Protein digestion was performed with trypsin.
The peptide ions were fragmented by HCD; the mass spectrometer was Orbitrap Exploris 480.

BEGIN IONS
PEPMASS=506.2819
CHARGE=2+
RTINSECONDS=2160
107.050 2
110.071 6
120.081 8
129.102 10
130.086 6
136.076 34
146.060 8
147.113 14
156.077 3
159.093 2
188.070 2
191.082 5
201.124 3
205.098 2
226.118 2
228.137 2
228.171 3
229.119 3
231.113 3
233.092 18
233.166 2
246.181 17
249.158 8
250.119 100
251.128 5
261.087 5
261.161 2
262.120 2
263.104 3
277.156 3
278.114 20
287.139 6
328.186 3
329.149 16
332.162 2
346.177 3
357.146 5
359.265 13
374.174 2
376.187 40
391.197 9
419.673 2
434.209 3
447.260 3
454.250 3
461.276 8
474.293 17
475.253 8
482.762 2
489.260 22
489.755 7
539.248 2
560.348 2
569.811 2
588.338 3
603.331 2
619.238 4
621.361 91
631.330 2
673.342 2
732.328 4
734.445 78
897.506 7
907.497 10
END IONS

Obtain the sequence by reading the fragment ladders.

From precursor m/z 506.2819 and charge 2+, the neutral mass comes to 1010.549 Da.

y series read C-terminus first; origin at water plus a proton (19.018):
y1 147.113: +128.095 = K
y2 246.181: +99.068 = V
y3 359.265: +113.084 = L/I
y4 474.293: +115.028 = D
y5 621.361: +147.068 = F
y6 734.445: +113.084 = L/I
y7 897.506: +163.061 = Y
Remainder from the last y ion to MH+: 114.05 = N

b series from the N-terminal end, starting value H+ (1.007):
b2 278.114: +277.107 = a gap that could be N + Y
b3 391.197: +113.083 = L/I

The match is the peptide NYIFDIVK. Its calculated mass is 1010.544 Da. Note that the steps do not separate L from I.

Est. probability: 0.99
Annotated peaks:
120.081 → Imm-F
129.102 → y1-H2O
130.086 → y1-NH3
136.076 → Imm-Y
147.113 → y1
201.124 → DI-CO internal
228.171 → y2-H2O
229.119 → DI internal
233.166 → IF-CO internal
246.181 → y2
249.158 → YI-CO internal
250.119 → a2
261.087 → b2-NH3
261.161 → IF internal
263.104 → FD internal
277.156 → YI internal
278.114 → b2
328.186 → DIV internal
359.265 → y3
374.174 → b3-NH3
376.187 → IFD internal
391.197 → b3
474.293 → y4
475.253 → FDIV internal
539.248 → YIFD internal
621.361 → y5
734.445 → y6
897.506 → y7